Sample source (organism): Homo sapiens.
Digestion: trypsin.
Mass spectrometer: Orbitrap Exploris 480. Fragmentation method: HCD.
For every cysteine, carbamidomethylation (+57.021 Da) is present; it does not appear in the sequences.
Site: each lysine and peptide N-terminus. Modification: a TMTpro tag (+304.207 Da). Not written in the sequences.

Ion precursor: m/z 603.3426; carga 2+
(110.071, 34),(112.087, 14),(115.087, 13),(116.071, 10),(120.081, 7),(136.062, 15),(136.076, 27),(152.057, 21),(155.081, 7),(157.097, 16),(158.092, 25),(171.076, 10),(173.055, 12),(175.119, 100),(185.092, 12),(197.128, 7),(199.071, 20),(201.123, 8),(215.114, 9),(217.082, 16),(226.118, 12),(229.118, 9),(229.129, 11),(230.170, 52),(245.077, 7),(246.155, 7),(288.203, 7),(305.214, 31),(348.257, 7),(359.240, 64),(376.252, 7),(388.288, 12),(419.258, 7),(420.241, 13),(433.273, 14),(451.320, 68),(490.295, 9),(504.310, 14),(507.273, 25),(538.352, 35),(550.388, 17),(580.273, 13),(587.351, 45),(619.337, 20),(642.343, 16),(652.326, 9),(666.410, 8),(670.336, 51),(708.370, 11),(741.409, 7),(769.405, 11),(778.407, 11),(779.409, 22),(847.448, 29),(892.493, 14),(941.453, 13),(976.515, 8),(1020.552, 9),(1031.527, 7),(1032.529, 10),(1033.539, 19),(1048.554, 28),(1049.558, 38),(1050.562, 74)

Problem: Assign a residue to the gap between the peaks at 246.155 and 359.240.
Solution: Between the peaks lies a gap of 113.085, matching leucine or isoleucine (L/I), for which the residue mass is 113.084.

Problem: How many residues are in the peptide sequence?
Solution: A total of 8 residues.

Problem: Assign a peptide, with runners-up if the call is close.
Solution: {"QADLDLAR": "99%"}

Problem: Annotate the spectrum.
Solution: 112.087 (immonium R-NH3); 158.092 (y1-NH3); 175.119 (y1); 229.129 (y2-NH3); 246.155 (y2); 305.214 (whole tag); 359.240 (y3); 433.273 (b1); 504.310 (b2); 587.351 (y5); 619.337 (b3); 847.448 (b5)

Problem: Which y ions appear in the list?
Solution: y1, y2, y3 and y5.

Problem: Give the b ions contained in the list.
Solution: b1, b2, b3 and b5.